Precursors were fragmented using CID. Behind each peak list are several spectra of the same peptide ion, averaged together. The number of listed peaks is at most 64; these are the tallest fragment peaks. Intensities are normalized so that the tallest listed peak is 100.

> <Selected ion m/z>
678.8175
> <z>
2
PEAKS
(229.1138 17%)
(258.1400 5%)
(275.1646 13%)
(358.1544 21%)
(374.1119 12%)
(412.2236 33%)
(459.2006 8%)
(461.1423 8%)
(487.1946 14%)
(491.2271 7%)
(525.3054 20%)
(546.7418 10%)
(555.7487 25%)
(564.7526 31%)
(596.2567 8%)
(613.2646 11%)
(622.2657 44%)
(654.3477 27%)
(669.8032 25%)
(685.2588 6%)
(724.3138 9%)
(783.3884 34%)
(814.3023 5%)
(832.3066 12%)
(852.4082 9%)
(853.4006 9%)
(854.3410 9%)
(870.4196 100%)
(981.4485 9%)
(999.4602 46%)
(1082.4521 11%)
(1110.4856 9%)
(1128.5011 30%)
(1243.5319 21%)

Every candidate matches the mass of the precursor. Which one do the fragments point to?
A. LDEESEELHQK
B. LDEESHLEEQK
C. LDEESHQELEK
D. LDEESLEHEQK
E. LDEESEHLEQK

A.

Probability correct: 99%
What each peak is:
m/z 275.1646: y2
m/z 412.2236: y3
m/z 525.3054: y4
m/z 654.3477: y5
m/z 783.3884: y6
m/z 870.4196: y7
m/z 999.4602: y8
m/z 1128.5011: y9
m/z 564.7526: y9²⁺
m/z 1243.5319: y10
m/z 622.2657: y10²⁺
m/z 229.1138: b2
m/z 358.1544: b3
m/z 487.1946: b4
m/z 832.3066: b7
m/z 1082.4521: b9
m/z 258.1400: y2-NH3
m/z 852.4082: y7-H2O
m/z 853.4006: y7-NH3
m/z 981.4485: y8-H2O
m/z 491.2271: y8-H2O²⁺
m/z 1110.4856: y9-H2O
m/z 555.7487: y9-H2O²⁺
m/z 613.2646: y10-H2O²⁺
m/z 685.2588: b6-H2O
m/z 814.3023: b7-H2O
m/z 459.2006: a4
m/z 669.8032: precursor-H2O²⁺
m/z 374.1119: int. DEE
m/z 461.1423: int. DEES